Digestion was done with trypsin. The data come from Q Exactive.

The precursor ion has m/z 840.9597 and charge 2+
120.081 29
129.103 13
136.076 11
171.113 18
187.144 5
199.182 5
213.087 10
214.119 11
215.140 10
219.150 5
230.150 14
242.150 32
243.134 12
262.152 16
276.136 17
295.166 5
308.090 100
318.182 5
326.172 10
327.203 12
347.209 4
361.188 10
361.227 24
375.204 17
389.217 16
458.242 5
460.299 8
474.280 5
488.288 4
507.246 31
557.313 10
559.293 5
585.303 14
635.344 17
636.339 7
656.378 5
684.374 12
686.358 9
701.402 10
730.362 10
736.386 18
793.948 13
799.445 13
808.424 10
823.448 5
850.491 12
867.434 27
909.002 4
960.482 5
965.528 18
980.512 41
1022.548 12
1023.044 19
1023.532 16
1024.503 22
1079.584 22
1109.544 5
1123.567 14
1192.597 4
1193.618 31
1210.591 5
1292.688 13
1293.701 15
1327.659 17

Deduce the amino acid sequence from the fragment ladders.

The precursor at m/z 840.9597, charge 2+, has a neutral mass of 1679.905 Da.

y series from the C-terminal end, starting value H2O + H+ (19.018):
y2 295.166: +276.148 = a gap that fits L/I + Y (order open)
y4 507.246: +212.080 = a gap that fits D + P (order open)
y5 635.344: +128.098 = K
y6 736.386: +101.042 = T
y7 867.434: +131.048 = M
y8 980.512: +113.078 = L/I
y9 1079.584: +99.072 = V
y10 1193.618: +114.034 = N
y11 1292.688: +99.070 = V
Whole peptide (MH+) minus the last y ion: 388.22 = a stretch of undetermined residues

b series, N-terminal residue first, counted from a proton (1.007):
b2 171.113: +170.106 = a gap that fits A + V, or G + L/I (order open)
b3 242.150: +71.037 = A
b4 389.217: +147.067 = F
b5 488.288: +99.071 = V
b7 701.402: +213.114 = a gap that fits G + R, or N + V (order open)

These steps get as far as <gap 170.106>AFVNVLMTK<gap 212.080><gap 276.148>, leaving the gaps open. Leu and Ile weigh the same, so both are written L.

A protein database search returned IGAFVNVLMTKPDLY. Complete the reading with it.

170.106: IG, 170.106 by calculation
212.080: PD, 212.080 by calculation
276.148: LY, 276.147 by calculation
Peptide mass: 1679.896 Da (calculated).

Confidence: 0.99
Labelled peaks: 295.17 y2 +LY, 507.25 y4 +PD, 635.34 y5 +K, 736.39 y6 +T, 867.43 y7 +M, 980.51 y8 +L, 1079.58 y9 +V, 1193.62 y10 +N, 1292.69 y11 +V, 171.11 b2 +IG, 242.15 b3 +A, 389.22 b4 +F, 488.29 b5 +V, 701.40 b7 +NV, 585.30 b6-NH3, 684.37 b7-NH3, 361.23 a4, 276.14 GAF internal, 318.18 AFV internal, 326.17 PDL internal, 327.20 NVL internal, 361.19 FVN internal, 375.20 GAFV internal, 458.24 NVLM internal, 120.08 imm F, 136.08 imm Y, 1293.70 y11 iso1